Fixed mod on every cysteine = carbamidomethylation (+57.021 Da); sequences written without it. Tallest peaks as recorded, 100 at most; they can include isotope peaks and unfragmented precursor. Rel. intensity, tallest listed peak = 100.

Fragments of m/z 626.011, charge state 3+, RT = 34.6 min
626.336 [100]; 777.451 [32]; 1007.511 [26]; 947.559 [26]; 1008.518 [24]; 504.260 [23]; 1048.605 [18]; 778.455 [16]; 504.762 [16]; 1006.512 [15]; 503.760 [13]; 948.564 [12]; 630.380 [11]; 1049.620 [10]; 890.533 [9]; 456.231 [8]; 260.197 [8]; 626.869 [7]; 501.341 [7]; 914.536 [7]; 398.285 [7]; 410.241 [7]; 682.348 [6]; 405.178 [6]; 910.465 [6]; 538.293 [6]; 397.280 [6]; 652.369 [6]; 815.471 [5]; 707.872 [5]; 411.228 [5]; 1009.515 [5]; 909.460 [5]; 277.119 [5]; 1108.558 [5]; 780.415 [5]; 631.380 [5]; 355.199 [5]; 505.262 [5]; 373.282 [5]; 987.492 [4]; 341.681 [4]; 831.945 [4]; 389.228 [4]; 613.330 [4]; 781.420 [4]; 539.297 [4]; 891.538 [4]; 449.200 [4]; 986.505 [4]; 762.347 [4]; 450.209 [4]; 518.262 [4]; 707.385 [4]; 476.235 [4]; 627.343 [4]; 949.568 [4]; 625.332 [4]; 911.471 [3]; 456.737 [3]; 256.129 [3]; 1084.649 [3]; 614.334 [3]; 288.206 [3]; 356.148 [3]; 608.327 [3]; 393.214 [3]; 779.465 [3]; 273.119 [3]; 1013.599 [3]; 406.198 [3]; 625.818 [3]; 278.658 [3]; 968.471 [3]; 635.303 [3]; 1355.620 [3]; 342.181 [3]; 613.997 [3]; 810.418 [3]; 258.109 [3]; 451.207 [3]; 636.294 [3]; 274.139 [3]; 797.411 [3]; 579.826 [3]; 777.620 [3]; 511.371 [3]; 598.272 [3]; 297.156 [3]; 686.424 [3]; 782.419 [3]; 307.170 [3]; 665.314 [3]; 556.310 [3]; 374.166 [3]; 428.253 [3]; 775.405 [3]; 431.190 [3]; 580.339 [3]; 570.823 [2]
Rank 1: QVSLQGSQTGLFEQILK
Probability: 99%
Could also be: none in contention
PTMs: none
Bond coverage: 11 of 16
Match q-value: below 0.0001
Species: Myxococcus xanthus
Observed mass: 1875.011 Da
Residues whose order the peaks leave open: Q1-L4, S7-Q8, L16-K17
Fragment matches: y2 (260.197), internal QGS (273.119), b3-H2O (297.156), y3 (373.282), internal GSQT (374.166), y6++ (389.228), internal FEQ (405.178), b4-H2O (410.241), b4-NH3 (411.228), b4 (428.253), y4 (501.341), internal LFEQ (518.262), b5-H2O (538.293), b5-H2O 13C (539.297), b5 (556.310), y10-H2O++ (579.826), b6 (613.330), b6 13C (614.334), y5 (630.380), y5 13C (631.380), b7-H2O (682.348), y6 (777.451), y6 13C (778.455), y6 13C2 (779.465), b8-H2O (810.418), y7 (890.533), y7 13C (891.538), y8 (947.559), y8 13C (948.564), y8 13C2 (949.568), b10-H2O (968.471), y9 (1048.605)
Probable second peptide in the scan: SVSVFDMTPEELEYVK (3+, m/z 624.97): b3 (274.139), b6 (635.303), y6 (780.415), y7 (909.460), y8 (1006.512)

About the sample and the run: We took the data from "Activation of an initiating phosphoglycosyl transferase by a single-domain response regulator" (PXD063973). Species sampled: Myxococcus xanthus DK 1622. Conditions of this sample: strain: DK1622 background; material: cells. The protease used was trypsin. Tandem mass spectra were obtained on Orbitrap Exploris 480 by means of HCD fragmentation.